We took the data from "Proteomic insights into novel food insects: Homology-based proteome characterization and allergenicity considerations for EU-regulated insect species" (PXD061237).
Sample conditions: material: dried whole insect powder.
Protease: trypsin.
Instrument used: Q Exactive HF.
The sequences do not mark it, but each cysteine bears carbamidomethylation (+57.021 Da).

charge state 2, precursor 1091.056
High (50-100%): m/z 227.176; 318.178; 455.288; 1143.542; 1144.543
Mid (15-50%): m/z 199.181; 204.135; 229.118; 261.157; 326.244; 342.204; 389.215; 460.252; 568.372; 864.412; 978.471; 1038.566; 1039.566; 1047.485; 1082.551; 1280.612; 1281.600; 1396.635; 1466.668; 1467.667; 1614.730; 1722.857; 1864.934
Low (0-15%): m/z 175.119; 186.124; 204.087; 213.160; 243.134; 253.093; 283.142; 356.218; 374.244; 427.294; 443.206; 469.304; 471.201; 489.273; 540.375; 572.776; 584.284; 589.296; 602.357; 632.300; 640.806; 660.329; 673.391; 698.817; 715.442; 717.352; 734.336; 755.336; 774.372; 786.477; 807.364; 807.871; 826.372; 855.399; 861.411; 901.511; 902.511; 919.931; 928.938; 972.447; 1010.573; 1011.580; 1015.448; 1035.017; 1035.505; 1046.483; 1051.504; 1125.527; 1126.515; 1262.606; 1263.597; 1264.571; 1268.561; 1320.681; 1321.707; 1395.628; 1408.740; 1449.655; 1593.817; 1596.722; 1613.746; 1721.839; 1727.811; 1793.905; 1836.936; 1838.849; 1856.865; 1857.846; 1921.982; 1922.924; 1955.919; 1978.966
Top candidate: LLVEIFADHPGQSGGAEAAGGGK - near certain, 99%
Molecular formula: C95H149N27O32
Calculated monoisotopic mass: 2180.0862 Da
Matched intensity: 69%
Protein match: Myosin heavy chain isoform L (Mhc, A0A1B1NJ80)
Residues whose order the peaks leave open: G11-Q12, G22-K23
Matched peaks: 186.12 y2-H2O | 199.18 a2 | 204.14 y2 | 213.16 int(LV) | 227.18 b2 | 229.12 int(VE) | 243.13 int(EI) | 253.09 int(DH) | 261.16 y3 | 283.14 int(PGQ) | 318.18 y4 | 326.24 b3 | 342.20 int(LVE) | 389.22 y5 | 427.29 a4 | 455.29 b4 | 460.25 y6 | 471.20 int(FADH) | 489.27 int(VEIF) | 540.38 a5 | 568.37 b5 | 589.30 y7 | 640.81 y15^2 | 660.33 y8 | 715.44 b6 | 717.35 y9 | 774.37 y10 | 786.48 b7 | 807.36 y18^2 | 855.40 y19-NH3^2 | 861.41 y11 | 901.51 b8 | 902.51 b8 isotope | 972.45 y12-NH3 | 1010.57 a9 | 1038.57 b9 | 1039.57 b9 isotope | 1046.48 y13 | 1125.53 y14-H2O | 1126.52 y14-NH3 | 1143.54 y14 | 1144.54 y14 isotope | 1280.61 y15 | 1395.63 y16 | 1466.67 y17 | 1467.67 y17 isotope | 1596.72 y18-NH3 | 1613.75 y18 | 1721.84 b17 | 1838.85 y20-NH3